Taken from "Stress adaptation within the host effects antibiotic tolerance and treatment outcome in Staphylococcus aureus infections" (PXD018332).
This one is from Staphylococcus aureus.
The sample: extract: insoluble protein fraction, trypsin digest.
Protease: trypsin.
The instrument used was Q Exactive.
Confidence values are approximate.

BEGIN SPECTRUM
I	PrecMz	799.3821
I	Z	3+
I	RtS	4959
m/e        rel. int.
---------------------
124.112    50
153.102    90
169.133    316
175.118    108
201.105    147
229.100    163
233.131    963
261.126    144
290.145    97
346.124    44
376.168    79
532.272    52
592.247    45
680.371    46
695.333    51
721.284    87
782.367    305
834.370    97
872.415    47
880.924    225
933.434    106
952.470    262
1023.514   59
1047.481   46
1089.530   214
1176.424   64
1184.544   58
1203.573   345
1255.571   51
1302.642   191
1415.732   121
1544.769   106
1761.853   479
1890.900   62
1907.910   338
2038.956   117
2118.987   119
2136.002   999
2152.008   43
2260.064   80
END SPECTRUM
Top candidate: M[Oxidation]LPMFSEELVNHAVSYLEDR
Estimated confidence: confident
Alternatives: nothing close
Elemental formula: C105H162N26O34S2
Calculated mass: 2395.1188 Da
Precursor error: +2.4 ppm
Share of listed intensity explained: 77%
Bonds covered: 15 of 19
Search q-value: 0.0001
Source protein: Type II NADH:quinone oxidoreductase (SAV0941, Q99VE0)
Species: Staphylococcus aureus
Residues the ladder does not order: M1-L2, S6-E7, A13-V14, L17-E18
Peak identities: 175.118 y1, 201.105 internal PM-28, 229.100 internal PM, 233.131 a2, 261.126 b2, 290.145 y2, 346.124 internal SEE, 376.168 internal PMF, 532.272 y4, 592.247 internal PMFSE, 695.333 y5, 721.284 internal PMFSEE, 782.367 y6, 872.415 y15-17^2, 880.924 y15^2, 952.470 y8, 1089.530 y9, 1203.573 y10, 1302.642 y11, 1415.732 y12, 1544.769 y13, 1890.900 y16-17, 1907.910 y16, 2038.956 y17, 2118.987 y18-17, 2136.002 y18